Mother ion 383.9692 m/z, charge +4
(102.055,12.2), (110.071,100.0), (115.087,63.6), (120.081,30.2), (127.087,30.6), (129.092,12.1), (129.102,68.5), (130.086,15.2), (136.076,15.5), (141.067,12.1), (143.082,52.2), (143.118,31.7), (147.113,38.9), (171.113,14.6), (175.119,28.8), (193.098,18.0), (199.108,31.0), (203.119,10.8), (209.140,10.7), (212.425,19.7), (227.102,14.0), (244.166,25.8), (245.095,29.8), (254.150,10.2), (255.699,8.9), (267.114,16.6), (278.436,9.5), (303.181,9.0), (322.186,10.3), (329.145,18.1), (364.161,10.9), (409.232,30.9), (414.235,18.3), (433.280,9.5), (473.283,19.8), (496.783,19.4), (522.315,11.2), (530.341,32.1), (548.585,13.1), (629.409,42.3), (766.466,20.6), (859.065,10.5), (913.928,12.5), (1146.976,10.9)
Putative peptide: AAEGIVPEHVLNRK (99%)
PTMs: none | Formula: C67H113N21O20 | Monoisotopic mass: 1531.8471 Da | Cleavages seen: 7 of 13 | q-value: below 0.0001 | From protein: Asparagine synthetase [glutamine-hydrolyzing] 1 (asnB, P54420) | Organism: Bacillus subtilis
Interpreted peaks: 147.113 y1 +K | 530.341 y4 +LNR | 629.409 y5 +V | 766.466 y6 +H | 496.783 y8 2+ +PE | 143.082 b2 +AA | 329.145 b4 +EG | 129.102 y1-H2O | 130.086 y1-NH3 | 115.087 a2 | 364.161 internal PEH | 102.055 immonium E | 110.071 immonium H

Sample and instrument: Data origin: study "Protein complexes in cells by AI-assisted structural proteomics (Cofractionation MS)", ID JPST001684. Organism(s): Bacillus subtilis subsp. subtilis str. 168. Conditions of this sample: strain: 168. The enzyme used for digestion was trypsin. The mass spectrometer used for acquisition was Q Exactive.